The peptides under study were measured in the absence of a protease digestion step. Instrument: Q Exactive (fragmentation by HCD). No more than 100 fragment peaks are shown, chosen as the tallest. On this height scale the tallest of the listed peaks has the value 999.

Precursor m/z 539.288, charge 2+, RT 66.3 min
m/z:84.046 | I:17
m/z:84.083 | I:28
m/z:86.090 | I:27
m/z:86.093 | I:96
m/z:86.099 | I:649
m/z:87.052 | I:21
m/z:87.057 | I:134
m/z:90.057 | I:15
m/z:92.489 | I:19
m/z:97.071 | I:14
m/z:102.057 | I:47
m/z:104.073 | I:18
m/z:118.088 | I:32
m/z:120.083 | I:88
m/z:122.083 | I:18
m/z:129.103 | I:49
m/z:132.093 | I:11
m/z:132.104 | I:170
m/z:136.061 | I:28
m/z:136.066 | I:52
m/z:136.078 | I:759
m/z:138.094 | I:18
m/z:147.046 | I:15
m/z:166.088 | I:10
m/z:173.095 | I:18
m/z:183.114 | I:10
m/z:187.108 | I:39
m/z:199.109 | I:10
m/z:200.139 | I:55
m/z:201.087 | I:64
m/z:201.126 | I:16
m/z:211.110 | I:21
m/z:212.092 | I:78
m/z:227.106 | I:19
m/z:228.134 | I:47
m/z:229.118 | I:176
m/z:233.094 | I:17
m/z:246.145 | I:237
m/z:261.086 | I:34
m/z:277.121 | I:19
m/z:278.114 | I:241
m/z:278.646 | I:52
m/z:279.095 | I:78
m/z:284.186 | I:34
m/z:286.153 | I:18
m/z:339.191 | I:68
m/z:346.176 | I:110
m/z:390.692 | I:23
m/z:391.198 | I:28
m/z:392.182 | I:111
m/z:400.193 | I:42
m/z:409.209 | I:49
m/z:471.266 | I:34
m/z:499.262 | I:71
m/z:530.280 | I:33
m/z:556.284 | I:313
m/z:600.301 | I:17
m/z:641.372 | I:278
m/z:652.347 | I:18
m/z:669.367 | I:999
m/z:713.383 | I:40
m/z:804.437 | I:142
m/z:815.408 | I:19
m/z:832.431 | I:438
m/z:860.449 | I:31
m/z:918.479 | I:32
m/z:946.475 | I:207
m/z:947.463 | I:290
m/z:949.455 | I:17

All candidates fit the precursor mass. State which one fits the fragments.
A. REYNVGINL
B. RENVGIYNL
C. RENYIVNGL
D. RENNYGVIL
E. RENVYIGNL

B

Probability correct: 0.99
Interpreted peaks: 132.10: y1, 246.15: y2, 409.21: y3, 286.15: b2, 400.19: b3, 499.26: b4, 556.28: b5, 278.65: b5^2, 669.37: b6, 832.43: b7, 946.48: b8, 228.13: y2-H2O, 229.12: y2-NH3, 391.20: y3-H2O, 392.18: y3-NH3, 652.35: b6-NH3, 815.41: b7-NH3, 471.27: a4, 641.37: a6, 804.44: a7, 918.48: a8, 530.28: p-H2O^2, 278.11: internal YN, 86.10: L/I immonium, 136.08: Y immonium